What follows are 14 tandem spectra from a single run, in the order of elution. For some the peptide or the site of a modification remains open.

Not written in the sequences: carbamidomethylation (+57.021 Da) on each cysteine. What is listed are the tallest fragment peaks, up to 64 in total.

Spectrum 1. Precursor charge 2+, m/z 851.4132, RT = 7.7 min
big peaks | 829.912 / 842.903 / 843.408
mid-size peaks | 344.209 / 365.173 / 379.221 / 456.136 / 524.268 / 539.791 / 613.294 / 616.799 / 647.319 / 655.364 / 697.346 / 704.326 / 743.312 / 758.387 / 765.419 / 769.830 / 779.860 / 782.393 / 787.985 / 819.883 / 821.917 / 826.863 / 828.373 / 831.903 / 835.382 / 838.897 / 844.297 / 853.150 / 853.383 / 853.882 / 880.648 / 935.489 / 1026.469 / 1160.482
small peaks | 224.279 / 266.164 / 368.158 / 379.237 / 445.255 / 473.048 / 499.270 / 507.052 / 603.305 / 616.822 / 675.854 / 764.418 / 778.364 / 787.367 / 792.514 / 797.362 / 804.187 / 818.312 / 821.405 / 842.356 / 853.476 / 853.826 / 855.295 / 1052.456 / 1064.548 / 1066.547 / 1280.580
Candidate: KHLQQEK[+43.0058]ECLMSK (confidence 0.20); KHLQQEKECLMSK[+43.0058] (confidence 0.10)
Peaks accounted for (best match): b2 266.16 | b8-NH3^2 524.27 | b6 764.42 | b12^2 778.36 | y12^2 787.37 | precursor-NH3^2 842.90 | precursor-NH3^2 M+1 843.41 | b7 935.49 | b8 1064.55

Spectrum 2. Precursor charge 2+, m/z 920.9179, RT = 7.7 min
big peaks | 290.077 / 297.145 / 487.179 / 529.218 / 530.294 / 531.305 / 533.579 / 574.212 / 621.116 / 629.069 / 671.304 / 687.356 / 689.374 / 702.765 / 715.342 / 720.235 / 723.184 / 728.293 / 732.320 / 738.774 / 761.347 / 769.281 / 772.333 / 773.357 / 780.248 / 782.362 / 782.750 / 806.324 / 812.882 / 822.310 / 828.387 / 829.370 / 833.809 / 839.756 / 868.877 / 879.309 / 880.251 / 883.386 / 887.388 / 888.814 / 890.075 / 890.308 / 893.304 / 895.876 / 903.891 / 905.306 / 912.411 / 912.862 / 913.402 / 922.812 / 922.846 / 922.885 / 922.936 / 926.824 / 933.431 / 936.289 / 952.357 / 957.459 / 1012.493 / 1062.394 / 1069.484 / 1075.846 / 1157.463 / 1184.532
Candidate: NAKDEVDGGPPCAPGGTAK (confidence 0.55)
Peaks accounted for: y6 530.29 | y8 761.35 | b7 772.33 | y17^2 828.39 | b8 829.37 | precursor-NH3^2 912.41 | y11 1012.49 | y13 1184.53

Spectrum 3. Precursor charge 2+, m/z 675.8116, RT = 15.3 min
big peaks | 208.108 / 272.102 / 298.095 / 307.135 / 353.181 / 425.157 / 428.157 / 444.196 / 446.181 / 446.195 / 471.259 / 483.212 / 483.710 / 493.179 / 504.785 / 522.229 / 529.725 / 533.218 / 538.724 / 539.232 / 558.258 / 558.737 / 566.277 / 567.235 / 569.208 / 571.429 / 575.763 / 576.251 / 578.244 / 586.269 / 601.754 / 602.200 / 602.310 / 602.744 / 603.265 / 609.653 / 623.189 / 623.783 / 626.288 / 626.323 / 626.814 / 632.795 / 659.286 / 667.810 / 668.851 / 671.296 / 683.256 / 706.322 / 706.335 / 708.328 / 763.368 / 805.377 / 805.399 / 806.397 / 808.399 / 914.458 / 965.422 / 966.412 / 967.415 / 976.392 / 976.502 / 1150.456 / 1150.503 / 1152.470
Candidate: SLGQCVYVHCK (confidence 0.99)
Residues the ladder does not order: S1-L2, G3-Q4, Y7-V8, C10-K11
Peaks accounted for: y2 307.14 | y3 444.20 | y7^2 483.21 | y8-NH3^2 538.72 | y9-NH3^2 567.24 | y9^2 575.76 | y10-NH3^2 623.78 | y5 706.34 | y6 805.40 | y7 965.42 | y9 1150.50

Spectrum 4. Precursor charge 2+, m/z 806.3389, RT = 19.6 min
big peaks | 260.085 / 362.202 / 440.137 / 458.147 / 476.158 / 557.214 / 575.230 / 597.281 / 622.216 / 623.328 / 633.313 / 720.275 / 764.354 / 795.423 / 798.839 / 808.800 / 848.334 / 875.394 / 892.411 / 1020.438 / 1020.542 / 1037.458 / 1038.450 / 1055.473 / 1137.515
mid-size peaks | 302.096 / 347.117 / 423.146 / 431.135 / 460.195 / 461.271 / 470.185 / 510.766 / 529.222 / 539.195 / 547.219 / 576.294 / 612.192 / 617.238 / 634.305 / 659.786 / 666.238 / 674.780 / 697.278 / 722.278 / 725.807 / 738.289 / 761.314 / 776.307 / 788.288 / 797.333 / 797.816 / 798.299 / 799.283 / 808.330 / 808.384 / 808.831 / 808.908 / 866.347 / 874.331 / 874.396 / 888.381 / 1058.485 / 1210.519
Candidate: SGDSE[-18.0106]VYQMGDVSQK (confidence 0.70); SGDS[-18.0106]EVYQMGDVSQK (confidence 0.10)
Peaks accounted for (best match): b3 260.09 | b4 347.12 | y3 362.20 | b5-H2O 440.14 | b5 458.15 | y4 461.27 | a6 529.22 | b6 557.21 | y5 576.29 | y6 633.31 | b7 720.28 | y13-NH3^2 725.81 | y7 764.35 | precursor-H2O^2 797.33 | b8 848.33 | y8-H2O 874.40 | y8-NH3 875.39 | y8 892.41 | y9-H2O 1037.46 | y9-NH3 1038.45 | y9 1055.47 | y10-NH3 1137.52

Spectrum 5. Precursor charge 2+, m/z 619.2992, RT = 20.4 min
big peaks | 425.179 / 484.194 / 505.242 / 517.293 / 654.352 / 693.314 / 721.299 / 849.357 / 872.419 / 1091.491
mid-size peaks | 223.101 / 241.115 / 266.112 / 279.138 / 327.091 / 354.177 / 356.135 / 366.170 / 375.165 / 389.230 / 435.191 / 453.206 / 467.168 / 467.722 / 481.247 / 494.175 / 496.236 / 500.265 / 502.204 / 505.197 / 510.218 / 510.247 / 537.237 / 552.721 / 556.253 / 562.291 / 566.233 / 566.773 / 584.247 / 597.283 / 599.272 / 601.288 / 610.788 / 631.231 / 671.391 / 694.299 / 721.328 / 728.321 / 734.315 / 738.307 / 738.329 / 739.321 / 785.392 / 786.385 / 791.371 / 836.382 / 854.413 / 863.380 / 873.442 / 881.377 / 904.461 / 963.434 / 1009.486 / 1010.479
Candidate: DIHSMHQLEK (confidence 0.99)
Residues the ladder does not order: D1-I2, L8-E9
Peaks accounted for: internal-HSM 356.14 | b3 366.17 | y3 389.23 | b7^2 425.18 | b4-H2O 435.19 | b4 453.21 | internal-SMHQ 484.19 | y8-H2O^2 496.24 | y4-NH3 500.27 | y8^2 505.24 | internal-MHQL 510.25 | y4 517.29 | b9-H2O^2 537.24 | a5 556.25 | b5-H2O 566.23 | b5 584.25 | precursor-NH3^2 610.79 | y5 654.35 | b6 721.30 | y6 785.39 | b7 849.36 | y7-H2O 854.41 | y7 872.42 | y8 1009.49 | b9 1091.49

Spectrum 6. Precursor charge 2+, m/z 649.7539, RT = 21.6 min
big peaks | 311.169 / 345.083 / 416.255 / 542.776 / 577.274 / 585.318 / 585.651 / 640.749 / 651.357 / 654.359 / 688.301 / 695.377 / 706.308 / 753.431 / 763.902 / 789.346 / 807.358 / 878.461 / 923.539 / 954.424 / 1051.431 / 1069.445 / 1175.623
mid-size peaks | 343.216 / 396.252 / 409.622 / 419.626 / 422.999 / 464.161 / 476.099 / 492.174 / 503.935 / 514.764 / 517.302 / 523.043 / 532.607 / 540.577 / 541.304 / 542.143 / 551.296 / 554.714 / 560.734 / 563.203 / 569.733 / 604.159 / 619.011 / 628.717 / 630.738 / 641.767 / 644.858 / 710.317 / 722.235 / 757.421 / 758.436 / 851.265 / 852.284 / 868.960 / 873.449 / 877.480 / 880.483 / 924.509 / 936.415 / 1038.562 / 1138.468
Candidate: CS[-18.0106]DFTEEICR (confidence 0.75); CSD[-18.0106]FTEEICR (confidence 0.15)
Peaks accounted for (best match): b3 345.08 | y9-H2O^2 560.73 | y9^2 569.73 | y4 577.27 | precursor-H2O^2 640.75 | y5-H2O 688.30 | y5 706.31 | b6 722.24 | y6-H2O 789.35 | y6 807.36 | b7 851.27 | y7-H2O 936.42 | y7 954.42 | y8-H2O 1051.43 | y8 1069.45 | y9 1138.47

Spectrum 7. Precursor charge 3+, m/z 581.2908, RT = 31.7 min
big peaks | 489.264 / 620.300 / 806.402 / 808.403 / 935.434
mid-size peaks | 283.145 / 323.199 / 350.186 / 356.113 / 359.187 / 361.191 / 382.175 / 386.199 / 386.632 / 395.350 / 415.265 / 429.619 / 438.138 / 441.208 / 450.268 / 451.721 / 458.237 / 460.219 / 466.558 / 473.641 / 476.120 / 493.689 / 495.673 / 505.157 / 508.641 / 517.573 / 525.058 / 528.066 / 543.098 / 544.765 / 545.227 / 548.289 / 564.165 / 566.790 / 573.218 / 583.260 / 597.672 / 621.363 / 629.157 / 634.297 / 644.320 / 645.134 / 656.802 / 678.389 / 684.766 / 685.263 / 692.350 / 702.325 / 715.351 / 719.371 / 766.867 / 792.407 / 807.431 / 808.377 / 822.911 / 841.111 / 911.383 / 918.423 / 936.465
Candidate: PIKPNAGEESVMNLDK (confidence 0.99)
Residues the ladder does not order: I2-K3, P4-A6, N13-K16
Peaks accounted for: internal-VMNL 458.24 | y4 489.26 | y5 620.30 | b6 621.36 | b7 678.39 | y13^2 702.33 | y6 719.37 | y7 806.40 | b8 807.43 | y15^2 822.91 | y8-NH3 918.42 | b9 936.47

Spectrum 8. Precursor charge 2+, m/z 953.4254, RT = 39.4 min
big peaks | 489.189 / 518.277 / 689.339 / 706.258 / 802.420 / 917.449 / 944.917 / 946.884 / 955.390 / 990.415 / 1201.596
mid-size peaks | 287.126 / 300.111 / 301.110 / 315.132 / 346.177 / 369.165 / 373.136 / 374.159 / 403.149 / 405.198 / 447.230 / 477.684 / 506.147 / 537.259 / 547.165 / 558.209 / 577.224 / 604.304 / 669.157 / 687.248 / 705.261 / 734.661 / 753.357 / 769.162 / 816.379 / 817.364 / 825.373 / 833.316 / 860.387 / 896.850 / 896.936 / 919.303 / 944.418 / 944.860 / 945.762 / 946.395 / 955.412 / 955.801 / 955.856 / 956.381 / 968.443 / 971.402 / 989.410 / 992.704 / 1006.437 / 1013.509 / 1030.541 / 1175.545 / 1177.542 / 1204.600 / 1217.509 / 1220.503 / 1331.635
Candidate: DAAGSSSEGNLN[+0.9840]LGNLEEK (confidence 0.98)
Residues the ladder does not order: D1-A2, A3-G4, S7-E8, G9-N10, G14-N15, E17-K19
Peaks accounted for: internal-EGN 301.11 | b4 315.13 | y3 405.20 | b6 489.19 | y4 518.28 | b7-H2O 558.21 | b8-H2O 687.25 | y6 689.34 | b8 705.26 | y7 802.42 | y17^2 860.39 | y8 917.45 | precursor-H2O^2 944.42 | precursor-NH3^2 944.92 | b11-H2O 971.40 | b11 989.41 | y9-NH3 1013.51 | y9 1030.54 | y11 1201.60 | b13 1217.51

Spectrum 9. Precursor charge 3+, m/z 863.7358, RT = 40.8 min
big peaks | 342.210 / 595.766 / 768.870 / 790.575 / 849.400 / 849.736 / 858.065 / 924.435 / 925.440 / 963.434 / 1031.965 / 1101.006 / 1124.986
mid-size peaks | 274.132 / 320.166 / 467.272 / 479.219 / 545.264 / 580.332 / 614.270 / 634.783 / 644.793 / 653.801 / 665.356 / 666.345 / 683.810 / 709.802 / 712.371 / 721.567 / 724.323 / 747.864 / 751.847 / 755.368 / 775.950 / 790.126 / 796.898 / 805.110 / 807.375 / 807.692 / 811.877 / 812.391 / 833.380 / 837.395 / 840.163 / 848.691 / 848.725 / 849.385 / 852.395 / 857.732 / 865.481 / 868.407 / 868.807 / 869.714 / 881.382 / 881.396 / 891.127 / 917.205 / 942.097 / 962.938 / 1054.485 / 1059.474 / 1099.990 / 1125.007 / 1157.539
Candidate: AVK[+43.0058]WHYNEQSLHESLFGEESR (confidence 0.25); [+43.0058]-AVKWHYNEQSLHESLFGEESR (confidence 0.10)
Peaks accounted for (best match): b3 342.21 | y10^2 595.77 | b10-H2O^2 634.78 | b5 665.36 | y6 724.32 | b12^2 768.87 | b13^2 833.38 | y7 837.40 | precursor-H2O^3 857.73 | precursor-NH3^3 858.07 | b14-NH3^2 868.41 | y15^2 881.40 | y8 924.44 | b7-NH3 925.44 | y16^2 962.94 | y16^2 M+1 963.43 | b8-NH3 1054.49 | b18^2 1099.99

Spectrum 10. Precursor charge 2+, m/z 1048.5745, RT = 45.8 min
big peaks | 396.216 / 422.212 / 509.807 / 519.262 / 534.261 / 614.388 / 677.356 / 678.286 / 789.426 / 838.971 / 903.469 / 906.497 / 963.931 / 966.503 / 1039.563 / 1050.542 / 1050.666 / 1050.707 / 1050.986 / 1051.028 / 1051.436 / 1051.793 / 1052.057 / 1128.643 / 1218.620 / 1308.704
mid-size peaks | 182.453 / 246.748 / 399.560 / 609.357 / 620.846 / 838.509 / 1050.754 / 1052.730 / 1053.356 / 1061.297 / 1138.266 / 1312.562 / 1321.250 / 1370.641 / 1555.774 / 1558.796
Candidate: IGNHPGVLNPSPAVEVLQVR (confidence 0.70)
Peaks accounted for: b4 422.21 | b5 519.26 | y5 614.39 | b14^2 677.36 | b18-NH3^2 903.47 | y17^2 906.50 | precursor-H2O^2 1039.56 | y12 1308.70

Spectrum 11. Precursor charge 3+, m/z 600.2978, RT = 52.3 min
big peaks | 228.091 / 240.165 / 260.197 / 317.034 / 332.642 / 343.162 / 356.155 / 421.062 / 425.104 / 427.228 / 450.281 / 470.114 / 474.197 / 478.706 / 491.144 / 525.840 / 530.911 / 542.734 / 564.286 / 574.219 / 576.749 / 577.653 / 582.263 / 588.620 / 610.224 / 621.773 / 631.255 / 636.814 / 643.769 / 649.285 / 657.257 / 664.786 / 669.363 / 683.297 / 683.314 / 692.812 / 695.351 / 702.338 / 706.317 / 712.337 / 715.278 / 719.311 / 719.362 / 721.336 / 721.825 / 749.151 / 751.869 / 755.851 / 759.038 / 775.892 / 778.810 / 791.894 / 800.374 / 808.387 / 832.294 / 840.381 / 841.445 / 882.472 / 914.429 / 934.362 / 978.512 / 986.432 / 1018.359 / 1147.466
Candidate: ALNVEMYHEIMHALK (confidence 0.45)
Peaks accounted for: y2 260.20 | y4-H2O 450.28 | y10^2 636.81 | y11-NH3^2 692.81 | y7 841.45 | y8 978.51

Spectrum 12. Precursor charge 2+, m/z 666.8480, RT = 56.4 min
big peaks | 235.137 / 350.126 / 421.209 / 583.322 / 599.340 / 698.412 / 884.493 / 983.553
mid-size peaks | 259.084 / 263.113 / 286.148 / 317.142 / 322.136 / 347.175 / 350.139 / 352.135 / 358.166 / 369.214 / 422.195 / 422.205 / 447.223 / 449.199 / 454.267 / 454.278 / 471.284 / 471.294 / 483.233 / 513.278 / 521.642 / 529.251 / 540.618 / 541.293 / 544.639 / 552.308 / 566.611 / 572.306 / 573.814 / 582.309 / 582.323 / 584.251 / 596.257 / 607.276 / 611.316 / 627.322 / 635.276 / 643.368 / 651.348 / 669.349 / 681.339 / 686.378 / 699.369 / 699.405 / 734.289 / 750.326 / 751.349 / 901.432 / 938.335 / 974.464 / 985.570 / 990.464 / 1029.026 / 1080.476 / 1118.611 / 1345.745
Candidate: N[+0.9840]AYVWVQNPLK (confidence 0.98)
Residues the ladder does not order: N1-A2, N8-K11
Peaks accounted for: a3 322.14 | b3 350.14 | b4 449.20 | y4-NH3 454.27 | y4 471.29 | internal-VWVQ 513.28 | y9^2 573.81 | y5-NH3 582.32 | y5 599.34 | b5 635.28 | y6 698.41 | y7 884.49 | y8 983.55

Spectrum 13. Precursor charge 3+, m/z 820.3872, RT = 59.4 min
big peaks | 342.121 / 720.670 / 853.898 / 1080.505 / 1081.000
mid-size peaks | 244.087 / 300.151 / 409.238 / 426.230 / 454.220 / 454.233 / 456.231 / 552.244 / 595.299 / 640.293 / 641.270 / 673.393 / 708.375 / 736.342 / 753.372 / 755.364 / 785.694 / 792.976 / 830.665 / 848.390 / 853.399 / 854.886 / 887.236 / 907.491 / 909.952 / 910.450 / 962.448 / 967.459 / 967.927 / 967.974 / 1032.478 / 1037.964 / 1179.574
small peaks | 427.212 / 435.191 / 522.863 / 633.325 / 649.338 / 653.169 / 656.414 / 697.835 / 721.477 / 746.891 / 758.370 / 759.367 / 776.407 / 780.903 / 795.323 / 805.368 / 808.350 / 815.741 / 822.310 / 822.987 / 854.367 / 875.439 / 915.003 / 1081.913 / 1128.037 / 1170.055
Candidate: no confident match

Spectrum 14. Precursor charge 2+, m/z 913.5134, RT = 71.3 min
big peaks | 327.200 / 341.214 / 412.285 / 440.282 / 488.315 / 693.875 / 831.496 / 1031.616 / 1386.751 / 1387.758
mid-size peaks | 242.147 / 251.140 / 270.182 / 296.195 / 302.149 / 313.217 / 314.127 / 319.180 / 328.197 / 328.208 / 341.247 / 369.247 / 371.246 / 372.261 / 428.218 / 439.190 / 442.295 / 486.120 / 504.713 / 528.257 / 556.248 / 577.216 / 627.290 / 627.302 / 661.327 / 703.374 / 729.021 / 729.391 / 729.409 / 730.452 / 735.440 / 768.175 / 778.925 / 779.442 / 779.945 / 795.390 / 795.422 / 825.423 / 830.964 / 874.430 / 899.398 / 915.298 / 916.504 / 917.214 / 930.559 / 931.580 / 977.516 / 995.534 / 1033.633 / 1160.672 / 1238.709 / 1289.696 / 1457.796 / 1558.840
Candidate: IGVVAPEETVPFVVTLR (confidence 0.99)
Residues the ladder does not order: I1-V3, P11-V13, V14-R17
Peaks accounted for: b3 270.18 | internal-GVVA 327.20 | b4 369.25 | y3-H2O 371.25 | a5 412.29 | b5 440.28 | y4 488.32 | y12^2 693.88 | y13^2 729.41 | y14^2 778.93 | b8 795.42 | y7 831.50 | y8 930.56 | b10-H2O 977.52 | b10 995.53 | y9 1031.62 | y10 1160.67 | y11 1289.70 | y12 1386.75 | y13 1457.80

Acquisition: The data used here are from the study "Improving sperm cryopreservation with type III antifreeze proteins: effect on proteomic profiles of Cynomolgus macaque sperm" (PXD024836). The sample: organism: Macaca fascicularis; material: sperm. Digestion of the proteins employed trypsin. Mass spectrometer used: timsTOF Pro.